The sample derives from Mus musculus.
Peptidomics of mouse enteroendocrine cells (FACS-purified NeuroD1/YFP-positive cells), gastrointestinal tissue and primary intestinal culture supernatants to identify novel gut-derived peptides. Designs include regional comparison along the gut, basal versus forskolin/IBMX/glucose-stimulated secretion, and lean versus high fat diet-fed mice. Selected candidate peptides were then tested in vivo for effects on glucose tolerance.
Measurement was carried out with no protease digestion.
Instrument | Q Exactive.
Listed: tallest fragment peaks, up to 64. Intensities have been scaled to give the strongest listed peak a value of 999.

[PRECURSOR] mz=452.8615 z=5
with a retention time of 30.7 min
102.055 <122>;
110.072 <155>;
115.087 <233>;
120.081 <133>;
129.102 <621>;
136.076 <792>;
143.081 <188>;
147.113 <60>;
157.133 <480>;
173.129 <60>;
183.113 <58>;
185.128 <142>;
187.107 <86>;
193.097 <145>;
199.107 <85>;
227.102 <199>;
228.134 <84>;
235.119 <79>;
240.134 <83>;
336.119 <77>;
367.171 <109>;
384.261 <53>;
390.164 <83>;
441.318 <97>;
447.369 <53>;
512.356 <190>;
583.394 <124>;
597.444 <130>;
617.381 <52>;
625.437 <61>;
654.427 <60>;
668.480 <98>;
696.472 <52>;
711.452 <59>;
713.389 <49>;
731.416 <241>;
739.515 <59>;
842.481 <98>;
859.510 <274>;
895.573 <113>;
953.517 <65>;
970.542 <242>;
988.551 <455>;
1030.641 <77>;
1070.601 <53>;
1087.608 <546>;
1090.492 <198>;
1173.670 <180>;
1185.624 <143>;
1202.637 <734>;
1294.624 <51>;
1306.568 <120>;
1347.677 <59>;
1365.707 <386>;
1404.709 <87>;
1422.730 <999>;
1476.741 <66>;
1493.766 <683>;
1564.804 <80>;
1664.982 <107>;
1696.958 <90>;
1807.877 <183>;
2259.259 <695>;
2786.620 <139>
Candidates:
- ALKKALAAAGYDVEKNNSRIK - 99%
PTMs: none
Formula: C99H170N30O30
Mass error: +0.5 ppm
Measured neutral mass: 2259.271 Da
Assignments:
1422.730,y12
136.076,Imm-Y
1202.637,y10
1493.766,y13
129.102,y1-H2O
1087.608,y9
157.133,a2
988.551,y8
1365.707,y11
859.510,y7
970.542,y8-H2O
731.416,y6
115.087,internal AA-CO
512.356,b5
143.081,internal AA
1173.670,b12
1185.624,y10-NH3
185.128,b2
597.444,a6
102.055,Imm-E
895.573,b10
842.481,y7-NH3
668.480,a7
441.318,b4
1404.709,y12-H2O
1564.804,y14
336.119,internal GYD
1476.741,y13-NH3
625.437,b6
147.113,y1
384.261,b8++
1070.601,y9-NH3
696.472,b7